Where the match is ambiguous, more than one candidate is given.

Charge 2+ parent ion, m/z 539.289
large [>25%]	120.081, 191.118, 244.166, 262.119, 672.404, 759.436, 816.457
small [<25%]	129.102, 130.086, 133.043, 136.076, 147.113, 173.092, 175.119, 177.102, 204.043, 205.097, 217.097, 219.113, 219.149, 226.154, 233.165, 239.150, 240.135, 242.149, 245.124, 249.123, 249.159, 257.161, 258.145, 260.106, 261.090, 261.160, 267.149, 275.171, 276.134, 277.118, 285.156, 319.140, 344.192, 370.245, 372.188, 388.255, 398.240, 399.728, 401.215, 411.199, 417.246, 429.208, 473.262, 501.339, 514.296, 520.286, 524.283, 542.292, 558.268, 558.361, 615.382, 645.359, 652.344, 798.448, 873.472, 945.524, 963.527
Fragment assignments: 120.08 [Imm-F] | 129.10 [y1-H2O] | 130.09 [y1-NH3] | 147.11 [y1] | 177.10 [int(FG-CO)] | 205.10 [int(FG)] | 242.15 [int(LQ)] | 257.16 [y2-H2O] | 258.15 [y2-NH3] | 262.12 [b2] | 275.17 [y2] | 285.16 [int(GGGL)] | 319.14 [b3] | 370.25 [y3-H2O] | 388.26 [y3] | 399.73 [y9-H2O++] | 473.26 [y10-H2O++] | 501.34 [y4] | 558.36 [y5] | 615.38 [y6] | 672.40 [y7] | 759.44 [y8] | 798.45 [y9-H2O] | 816.46 [y9] | 963.53 [y10]
Leading candidate: [Carbamyl]-AFGSGGGLLQK
Conf.: firm, 99%
Modifications: carbamylation on the N-terminus | Molecular formula: C47H76N14O15 | Calculated monoisotopic mass: 1076.5615 Da | Explained intensity: 59% | Bonds covered: 10 of 10 | Taxon: Homo sapiens | Precursor neutral mass: 1076.563 Da

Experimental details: Sampled organism(s): Homo sapiens. Sample conditions: clinical group: histologically normal; time: adult; material: monocytes; extract: basic reversed-phase peptide fractionation; method: basic reversed-phase fractionation, LTQ Orbitrap Elite; fraction: 15. Which fragmentation method? HCD.